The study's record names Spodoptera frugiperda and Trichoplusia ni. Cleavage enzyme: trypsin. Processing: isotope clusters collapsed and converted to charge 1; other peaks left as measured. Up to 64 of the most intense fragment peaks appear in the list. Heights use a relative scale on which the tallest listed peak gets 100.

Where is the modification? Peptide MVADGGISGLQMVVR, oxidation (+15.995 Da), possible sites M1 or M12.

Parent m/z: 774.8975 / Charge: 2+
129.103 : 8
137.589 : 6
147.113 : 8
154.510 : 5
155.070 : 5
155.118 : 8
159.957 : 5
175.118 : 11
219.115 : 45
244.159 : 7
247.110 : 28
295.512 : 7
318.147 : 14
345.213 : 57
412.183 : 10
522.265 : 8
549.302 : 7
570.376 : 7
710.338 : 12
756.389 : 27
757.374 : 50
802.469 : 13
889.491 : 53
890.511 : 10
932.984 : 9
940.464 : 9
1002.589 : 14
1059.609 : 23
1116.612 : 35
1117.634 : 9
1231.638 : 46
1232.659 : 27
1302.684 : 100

Placement on M1 fits y8 at 889.491, y12 at 1231.638 and y13 at 1302.684; placement on M12 does not. M1 carries the modification: M[+15.9949]VADGGISGLQMVVR.

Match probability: 99%
Assigned peaks:
* 175.118 = y1
* 219.115 = a2
* 247.110 = b2
* 318.147 = b3
* 802.469 = y7
* 889.491 = y8
* 1002.589 = y9
* 1059.609 = y10
* 1116.612 = y11
* 1231.638 = y12
* 1302.684 = y13